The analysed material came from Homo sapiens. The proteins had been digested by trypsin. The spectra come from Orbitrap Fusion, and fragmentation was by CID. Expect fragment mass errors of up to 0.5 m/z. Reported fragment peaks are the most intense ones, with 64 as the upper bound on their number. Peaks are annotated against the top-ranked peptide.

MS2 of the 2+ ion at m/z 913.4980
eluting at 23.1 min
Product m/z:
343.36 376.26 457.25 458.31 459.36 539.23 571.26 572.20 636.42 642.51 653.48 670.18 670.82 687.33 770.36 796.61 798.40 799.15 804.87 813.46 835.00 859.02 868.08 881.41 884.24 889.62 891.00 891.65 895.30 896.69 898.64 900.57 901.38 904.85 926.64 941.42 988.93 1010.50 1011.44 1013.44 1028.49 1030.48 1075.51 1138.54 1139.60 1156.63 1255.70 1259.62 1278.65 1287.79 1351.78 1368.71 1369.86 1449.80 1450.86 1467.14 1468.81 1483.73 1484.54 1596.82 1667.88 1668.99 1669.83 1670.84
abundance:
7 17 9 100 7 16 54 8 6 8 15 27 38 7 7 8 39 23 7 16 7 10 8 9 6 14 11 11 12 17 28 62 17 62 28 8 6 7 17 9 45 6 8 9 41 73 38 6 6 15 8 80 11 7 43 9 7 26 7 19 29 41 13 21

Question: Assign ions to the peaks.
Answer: b(1) at 343.36; y(1) at 376.26; b(2) at 458.31; b(2) 13C at 459.36; y(2) at 539.23; b(3) at 571.26; b(3) 13C at 572.20; y(3)-NH3 at 636.42; a(4) at 642.51; y(3) at 653.48; b(4) at 670.18; b(5) at 798.40; y(4) at 813.46; a(6) at 898.64; y(5) at 900.57; y(5) 13C at 901.38; precursor-H2O++ at 904.85; b(6) at 926.64; y(6)-H2O at 1010.50; y(6)-NH3 at 1011.44; b(7) at 1013.44; y(6) at 1028.49; y(7)-H2O at 1138.54; y(7)-NH3 at 1139.60; y(7) at 1156.63; y(8) at 1255.70; a(9) at 1259.62; b(9) at 1287.79; y(9)-NH3 at 1351.78; y(9) at 1368.71; y(9) 13C at 1369.86; b(10) at 1450.86; y(10) at 1483.73; y(10) 13C at 1484.54

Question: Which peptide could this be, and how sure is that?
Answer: (+229.16)-LDLVQQSC(+57.02)NYK(+229.16), very strong